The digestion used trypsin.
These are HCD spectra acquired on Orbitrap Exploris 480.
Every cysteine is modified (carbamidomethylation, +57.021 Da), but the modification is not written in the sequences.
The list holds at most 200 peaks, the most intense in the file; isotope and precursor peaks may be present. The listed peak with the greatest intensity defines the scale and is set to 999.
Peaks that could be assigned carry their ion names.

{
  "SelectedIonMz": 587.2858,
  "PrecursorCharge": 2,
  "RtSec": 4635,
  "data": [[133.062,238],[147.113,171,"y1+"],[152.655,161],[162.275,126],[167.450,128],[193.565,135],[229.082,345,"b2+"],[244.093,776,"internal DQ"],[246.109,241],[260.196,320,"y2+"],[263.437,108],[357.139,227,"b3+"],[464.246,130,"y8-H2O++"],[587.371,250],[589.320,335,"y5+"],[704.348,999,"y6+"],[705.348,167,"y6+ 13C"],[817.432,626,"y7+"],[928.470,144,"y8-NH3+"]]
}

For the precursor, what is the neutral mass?
Taking the proton mass 1.00728 off the m/z and then multiplying by 2 gives 1172.557 Da.

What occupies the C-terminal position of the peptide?
Lysine, written K.

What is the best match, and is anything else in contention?
[Acetyl]-ADQIDAEELK
Estimated confidence: very high, 99%

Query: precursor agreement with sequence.
Theory gives m/z 587.2853; the error is then +0.8 ppm.

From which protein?
40S ribosomal protein S15 (BV898_06781, A0A1W0WVB2, Hypsibius exemplaris), residues 2 to 11.